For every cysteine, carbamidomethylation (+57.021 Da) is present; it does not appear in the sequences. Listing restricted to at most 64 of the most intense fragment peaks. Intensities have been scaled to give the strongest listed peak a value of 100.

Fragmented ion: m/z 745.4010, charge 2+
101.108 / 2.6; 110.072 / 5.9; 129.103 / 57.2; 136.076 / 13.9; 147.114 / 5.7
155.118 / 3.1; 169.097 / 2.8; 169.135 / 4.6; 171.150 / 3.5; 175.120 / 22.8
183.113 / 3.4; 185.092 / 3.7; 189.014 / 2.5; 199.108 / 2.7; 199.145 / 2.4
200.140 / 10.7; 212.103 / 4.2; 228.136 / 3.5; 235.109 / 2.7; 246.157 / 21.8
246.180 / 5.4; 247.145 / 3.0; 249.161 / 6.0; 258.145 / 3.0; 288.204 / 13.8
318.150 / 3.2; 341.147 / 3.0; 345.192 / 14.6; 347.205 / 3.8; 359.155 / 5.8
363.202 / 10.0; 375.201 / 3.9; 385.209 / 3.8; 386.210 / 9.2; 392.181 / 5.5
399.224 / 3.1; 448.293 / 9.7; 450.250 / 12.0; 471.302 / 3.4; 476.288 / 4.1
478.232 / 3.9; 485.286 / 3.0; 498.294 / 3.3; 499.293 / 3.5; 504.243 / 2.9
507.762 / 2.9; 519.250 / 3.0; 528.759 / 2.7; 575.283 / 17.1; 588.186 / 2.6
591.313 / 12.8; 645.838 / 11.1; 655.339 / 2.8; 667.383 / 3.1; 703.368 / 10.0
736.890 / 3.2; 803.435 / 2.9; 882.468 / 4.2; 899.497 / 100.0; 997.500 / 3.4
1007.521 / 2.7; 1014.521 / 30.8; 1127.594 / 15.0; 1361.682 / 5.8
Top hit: KAYIDPVKAEEAR [99%]
Modified residues: none
Error: -4.2 ppm
Share of listed intensity explained: 65%
Bonds covered: 11 of 12
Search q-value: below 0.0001
Protein's organism: Neurospora crassa
Neutral mass: 1488.787 Da
Stretches of unproven order: P6-V7
Labelled peaks:
- 101.11: a1
- 136.08: immonium Y
- 175.12: y1
- 183.11: b2-NH3
- 200.14: b2
- 235.11: int AY
- 246.16: y2
- 345.19: b3-H2O
- 363.20: b3
- 375.20: y3
- 385.21: b7-H2O^2
- 392.18: int YID
- 448.29: a4
- 450.25: y8^2
- 476.29: b4
- 504.24: y4
- 507.76: y9^2
- 575.28: y5
- 591.31: b5
- 645.84: y11^2
- 703.37: y6
- 736.89: parent-NH3^2
- 882.47: y8-NH3
- 899.50: y8
- 997.50: y9-NH3
- 1014.52: y9
- 1127.59: y10
- 1361.68: y12

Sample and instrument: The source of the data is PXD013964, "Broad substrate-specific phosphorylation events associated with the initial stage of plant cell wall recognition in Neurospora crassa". organism=Neurospora crassa. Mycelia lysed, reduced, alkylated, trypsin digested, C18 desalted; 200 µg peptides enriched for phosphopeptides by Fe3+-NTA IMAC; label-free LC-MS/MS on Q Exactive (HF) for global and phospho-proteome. Recorded for this sample: strain: FGSC 2489; genotype: wild type; medium: Vogel's salts, pre-grown on 2% sucrose; treatment: cellobiose; dose: 0.5%; time: 2 minute. Digestion protease: trypsin.